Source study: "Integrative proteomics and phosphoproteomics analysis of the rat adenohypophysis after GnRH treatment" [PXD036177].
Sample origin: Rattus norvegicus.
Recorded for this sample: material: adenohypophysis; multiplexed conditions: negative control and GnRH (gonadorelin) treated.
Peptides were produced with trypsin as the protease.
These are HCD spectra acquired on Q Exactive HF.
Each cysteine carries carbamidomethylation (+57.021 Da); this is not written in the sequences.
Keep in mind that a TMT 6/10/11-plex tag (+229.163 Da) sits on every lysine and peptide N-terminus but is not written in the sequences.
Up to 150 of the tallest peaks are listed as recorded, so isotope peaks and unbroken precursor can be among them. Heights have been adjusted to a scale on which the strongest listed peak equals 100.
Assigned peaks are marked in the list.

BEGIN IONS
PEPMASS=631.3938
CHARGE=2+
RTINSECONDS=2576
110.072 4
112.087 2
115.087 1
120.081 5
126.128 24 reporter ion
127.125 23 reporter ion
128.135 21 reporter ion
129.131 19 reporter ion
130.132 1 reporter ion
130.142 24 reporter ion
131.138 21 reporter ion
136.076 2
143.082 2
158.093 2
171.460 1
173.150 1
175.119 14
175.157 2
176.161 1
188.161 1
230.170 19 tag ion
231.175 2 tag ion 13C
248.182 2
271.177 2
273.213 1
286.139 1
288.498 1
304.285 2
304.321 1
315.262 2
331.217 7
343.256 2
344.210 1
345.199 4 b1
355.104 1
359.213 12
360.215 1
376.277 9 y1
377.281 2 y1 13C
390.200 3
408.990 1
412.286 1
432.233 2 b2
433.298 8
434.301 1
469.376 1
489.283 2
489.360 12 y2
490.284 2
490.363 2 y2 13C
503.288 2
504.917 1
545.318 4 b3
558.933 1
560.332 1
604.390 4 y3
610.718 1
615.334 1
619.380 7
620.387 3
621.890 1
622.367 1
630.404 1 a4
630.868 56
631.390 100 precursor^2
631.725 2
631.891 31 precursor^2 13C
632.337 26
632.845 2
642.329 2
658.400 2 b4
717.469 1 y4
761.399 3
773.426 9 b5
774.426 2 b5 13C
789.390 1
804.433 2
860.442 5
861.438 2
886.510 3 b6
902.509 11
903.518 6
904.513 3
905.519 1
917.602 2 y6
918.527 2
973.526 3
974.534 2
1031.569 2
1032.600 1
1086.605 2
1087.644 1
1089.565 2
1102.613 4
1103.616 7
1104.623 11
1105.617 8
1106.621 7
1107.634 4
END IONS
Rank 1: DSILDIK, probability 45%; or DSLIDLK, probability 45%
These differ only by I and L, which have the same mass.
Observed mass: 1260.773 Da